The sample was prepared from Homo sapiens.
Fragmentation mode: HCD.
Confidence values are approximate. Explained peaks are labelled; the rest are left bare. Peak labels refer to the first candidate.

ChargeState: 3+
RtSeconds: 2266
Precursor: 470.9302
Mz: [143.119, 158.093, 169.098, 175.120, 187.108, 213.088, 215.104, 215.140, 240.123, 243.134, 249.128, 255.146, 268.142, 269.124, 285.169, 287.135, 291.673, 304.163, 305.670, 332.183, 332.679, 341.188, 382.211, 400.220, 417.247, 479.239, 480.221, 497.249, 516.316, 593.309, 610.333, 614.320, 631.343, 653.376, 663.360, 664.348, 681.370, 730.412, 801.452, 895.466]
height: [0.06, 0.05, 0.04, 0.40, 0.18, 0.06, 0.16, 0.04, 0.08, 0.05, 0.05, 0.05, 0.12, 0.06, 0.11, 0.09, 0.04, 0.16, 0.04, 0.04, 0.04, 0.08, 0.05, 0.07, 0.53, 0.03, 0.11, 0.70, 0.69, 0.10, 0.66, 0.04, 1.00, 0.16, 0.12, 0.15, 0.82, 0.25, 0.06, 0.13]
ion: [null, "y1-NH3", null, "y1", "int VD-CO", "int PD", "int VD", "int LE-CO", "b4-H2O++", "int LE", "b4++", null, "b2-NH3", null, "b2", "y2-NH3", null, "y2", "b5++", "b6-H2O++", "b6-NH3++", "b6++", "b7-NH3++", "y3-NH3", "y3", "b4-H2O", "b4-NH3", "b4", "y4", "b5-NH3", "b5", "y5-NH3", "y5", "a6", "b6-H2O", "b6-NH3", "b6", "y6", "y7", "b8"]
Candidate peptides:
  QRPDLAVDVLER (99%)
Modifications: none
Chemical formula: C60H103N19O20
Theoretical neutral mass: 1409.7627 Da
Backbone bonds with an ion: 9 of 11
Source protein: Leukocyte-associated immunoglobulin-like receptor 1 (LAIR1, Q6GTX8)
Order not fixed by the main ion series: Q1-R2, P3-D4